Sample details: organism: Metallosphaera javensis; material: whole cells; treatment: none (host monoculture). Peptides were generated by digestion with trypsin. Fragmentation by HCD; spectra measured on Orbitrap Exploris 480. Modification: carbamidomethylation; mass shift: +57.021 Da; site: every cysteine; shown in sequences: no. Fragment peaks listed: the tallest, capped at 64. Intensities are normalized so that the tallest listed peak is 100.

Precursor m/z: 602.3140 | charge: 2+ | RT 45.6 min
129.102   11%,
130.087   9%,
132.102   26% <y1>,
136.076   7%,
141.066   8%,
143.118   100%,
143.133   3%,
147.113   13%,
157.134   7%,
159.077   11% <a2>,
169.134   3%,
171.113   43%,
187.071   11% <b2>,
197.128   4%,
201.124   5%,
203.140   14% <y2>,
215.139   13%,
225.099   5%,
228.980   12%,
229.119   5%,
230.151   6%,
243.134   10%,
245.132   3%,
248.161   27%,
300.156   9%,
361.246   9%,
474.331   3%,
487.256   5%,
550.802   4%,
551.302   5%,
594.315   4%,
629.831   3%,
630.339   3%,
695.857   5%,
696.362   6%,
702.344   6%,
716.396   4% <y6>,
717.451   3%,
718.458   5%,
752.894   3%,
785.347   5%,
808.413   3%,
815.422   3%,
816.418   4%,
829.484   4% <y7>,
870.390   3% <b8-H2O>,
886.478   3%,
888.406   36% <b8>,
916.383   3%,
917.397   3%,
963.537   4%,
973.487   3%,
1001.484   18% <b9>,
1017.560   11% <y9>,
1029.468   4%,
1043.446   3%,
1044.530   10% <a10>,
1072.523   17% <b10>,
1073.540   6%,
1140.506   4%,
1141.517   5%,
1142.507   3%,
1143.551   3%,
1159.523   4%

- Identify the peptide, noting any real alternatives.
  GESTLREDLAI
Est. probability: 0.99
Further peaks fit a co-eluting peptide: AVELMASHNMGSVIITK, charge 3, m/z 600.98; its peaks: y1 147.113, b2 171.113, y2 248.161, b3 300.156, y3 361.246, y4 474.331, y7 717.451, b11 1141.517